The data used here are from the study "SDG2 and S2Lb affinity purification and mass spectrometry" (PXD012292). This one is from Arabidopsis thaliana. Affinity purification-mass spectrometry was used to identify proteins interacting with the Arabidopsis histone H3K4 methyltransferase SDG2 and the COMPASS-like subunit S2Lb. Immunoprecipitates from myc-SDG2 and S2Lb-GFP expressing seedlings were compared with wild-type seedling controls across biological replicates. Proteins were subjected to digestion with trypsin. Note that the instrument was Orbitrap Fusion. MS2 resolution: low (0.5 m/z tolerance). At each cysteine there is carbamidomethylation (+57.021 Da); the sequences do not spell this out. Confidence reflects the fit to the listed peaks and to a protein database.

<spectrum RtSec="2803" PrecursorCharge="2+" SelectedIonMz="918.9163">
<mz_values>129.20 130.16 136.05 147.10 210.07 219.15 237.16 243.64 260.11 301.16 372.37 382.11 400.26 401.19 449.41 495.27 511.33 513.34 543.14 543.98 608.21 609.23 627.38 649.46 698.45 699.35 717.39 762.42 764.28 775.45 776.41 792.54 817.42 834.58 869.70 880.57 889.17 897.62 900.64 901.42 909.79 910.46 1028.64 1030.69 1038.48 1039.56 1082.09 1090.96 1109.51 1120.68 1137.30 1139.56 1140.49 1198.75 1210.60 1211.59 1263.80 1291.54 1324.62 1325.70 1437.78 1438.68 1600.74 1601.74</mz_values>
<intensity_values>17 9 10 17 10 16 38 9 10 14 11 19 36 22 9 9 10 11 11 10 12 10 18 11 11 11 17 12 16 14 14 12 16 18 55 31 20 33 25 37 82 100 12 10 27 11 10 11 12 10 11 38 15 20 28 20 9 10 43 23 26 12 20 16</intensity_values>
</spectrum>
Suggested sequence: (+42.01)-GHYLNATAGTCEEMIK, probability 45%; alternatively (+42.01)-GHYLNATAGTCEEMLK, probability 45%
Measured neutral mass: 1835.818 Da
Peak labels, assuming the first:
129.20	y1-H2O
136.05	imm(Y)
147.10	y1
219.15	b2-H2O
237.16	b2
260.11	y2
372.37	a3
382.11	b3-H2O
400.26	b3
495.27	b4-H2O
513.34	b4
627.38	b5
649.46	y5
698.45	b6
869.70	y15^2
909.79	precursor-H2O^2
1028.64	b10
1038.48	y9
1039.56	y9 iso1
1139.56	y10
1140.49	y10 iso1
1210.60	y11
1211.59	y11 iso1
1324.62	y12
1325.70	y12 iso1
1437.78	y13
1438.68	y13 iso1
1600.74	y14
1601.74	y14 iso1